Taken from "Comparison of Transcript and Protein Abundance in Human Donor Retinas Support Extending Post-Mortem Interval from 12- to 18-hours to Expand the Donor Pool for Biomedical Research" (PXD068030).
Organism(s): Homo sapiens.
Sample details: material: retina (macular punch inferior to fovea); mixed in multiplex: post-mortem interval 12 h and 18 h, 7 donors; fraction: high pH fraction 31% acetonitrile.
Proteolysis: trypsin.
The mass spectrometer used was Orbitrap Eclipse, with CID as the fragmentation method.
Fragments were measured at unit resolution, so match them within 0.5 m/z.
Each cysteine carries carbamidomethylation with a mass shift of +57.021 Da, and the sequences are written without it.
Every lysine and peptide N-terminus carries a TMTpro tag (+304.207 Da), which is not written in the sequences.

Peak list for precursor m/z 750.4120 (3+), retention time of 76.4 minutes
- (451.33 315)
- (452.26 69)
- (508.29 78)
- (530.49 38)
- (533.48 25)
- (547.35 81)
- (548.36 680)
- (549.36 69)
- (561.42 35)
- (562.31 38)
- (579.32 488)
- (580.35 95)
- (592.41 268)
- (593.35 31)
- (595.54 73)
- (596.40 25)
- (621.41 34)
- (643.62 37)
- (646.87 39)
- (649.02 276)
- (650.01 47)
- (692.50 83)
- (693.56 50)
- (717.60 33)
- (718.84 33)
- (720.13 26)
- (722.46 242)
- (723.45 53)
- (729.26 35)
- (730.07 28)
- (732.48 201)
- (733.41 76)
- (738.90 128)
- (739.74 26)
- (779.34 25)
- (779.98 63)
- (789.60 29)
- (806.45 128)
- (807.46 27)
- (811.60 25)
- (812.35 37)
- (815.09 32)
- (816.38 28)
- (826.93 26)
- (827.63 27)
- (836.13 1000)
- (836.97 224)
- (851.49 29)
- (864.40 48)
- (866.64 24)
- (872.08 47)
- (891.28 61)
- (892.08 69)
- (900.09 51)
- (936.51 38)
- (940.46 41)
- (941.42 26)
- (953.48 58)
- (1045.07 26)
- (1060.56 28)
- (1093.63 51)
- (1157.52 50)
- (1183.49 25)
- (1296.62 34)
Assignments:
y1	451.33
y1 isotope	452.26
y2-NH3	562.31
y2	579.32
y2 isotope	580.35
b8++	592.41
b9++	649.02
y3	692.50
b10++	722.46
b11++	779.34
y4	806.45
y4 isotope	807.46
b5	812.35
b12++	836.13
y5-NH3	936.51
b6	940.46
b6 isotope	941.42
y5	953.48
b8	1183.49
b9	1296.62
First choice: AAAMYQNELFNLQK
P(correct): 0.99
Mods: only the fixed ones; Formula: C89[13C]14H163N21[15N]4O28S; Monoisotopic mass: 2248.2171 Da; Precursor error: -1.3 ppm; Source protein: Ras GTPase-activating-like protein IQGAP2 (IQGAP2, Q13576); Protein positions: 340-353; Specificity: one end was not made by the enzyme